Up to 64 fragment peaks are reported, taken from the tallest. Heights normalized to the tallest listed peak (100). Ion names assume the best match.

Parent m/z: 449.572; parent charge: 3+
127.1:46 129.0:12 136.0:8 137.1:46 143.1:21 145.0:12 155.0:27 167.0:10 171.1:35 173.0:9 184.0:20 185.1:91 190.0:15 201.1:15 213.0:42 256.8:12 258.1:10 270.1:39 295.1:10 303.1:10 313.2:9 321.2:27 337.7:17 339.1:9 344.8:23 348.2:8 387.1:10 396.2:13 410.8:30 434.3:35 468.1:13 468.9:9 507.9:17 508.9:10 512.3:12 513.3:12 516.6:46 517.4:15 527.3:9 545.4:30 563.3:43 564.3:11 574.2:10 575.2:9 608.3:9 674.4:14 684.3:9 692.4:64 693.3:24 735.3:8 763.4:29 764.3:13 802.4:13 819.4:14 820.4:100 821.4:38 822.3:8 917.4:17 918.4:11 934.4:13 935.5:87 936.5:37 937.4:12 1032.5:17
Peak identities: 185.1 = y1, 321.2 = y2, 434.3 = y3, 563.3 = y4, 692.4 = y5, 763.4 = y6, 820.4 = y7, 410.8 = y7(2+), 935.5 = y8, 468.1 = y8(2+), 1032.5 = y9, 516.6 = y9(2+), 545.4 = y10(2+), 171.1 = b2, 258.1 = b3, 527.3 = b6, 167.0 = y1-H2O, 674.4 = y5-H2O, 802.4 = y7-H2O, 143.1 = a2, 564.3 = y4+i, 693.3 = y5+i, 764.3 = y6+i, 821.4 = y7+i, 936.5 = y8+i
Peptide candidates: {"LGSGPDGAEEIK(+8.01)R(+10.01)": "very strong"}
PTMs: a heavy SILAC label on K12 and a heavy SILAC label on R13 | Formula: C43[13C]12H93N11[15N]6O21 | Backbone bonds with an ion: 11 of 12 | Protein: Ribosomal protein S6 kinase alpha-1 (RPS6KA1, Q15418) | Position in protein: 305-317 | Taxon: Homo sapiens | Neutral mass: 1345.694 Da | Order not shown by the fragments: L1-G2

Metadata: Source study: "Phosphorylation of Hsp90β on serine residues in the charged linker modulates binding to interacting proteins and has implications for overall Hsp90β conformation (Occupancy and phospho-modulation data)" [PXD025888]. Sample species: Homo sapiens. Run on Orbitrap Fusion. Fragments were measured at unit resolution, so match them within 0.5 m/z.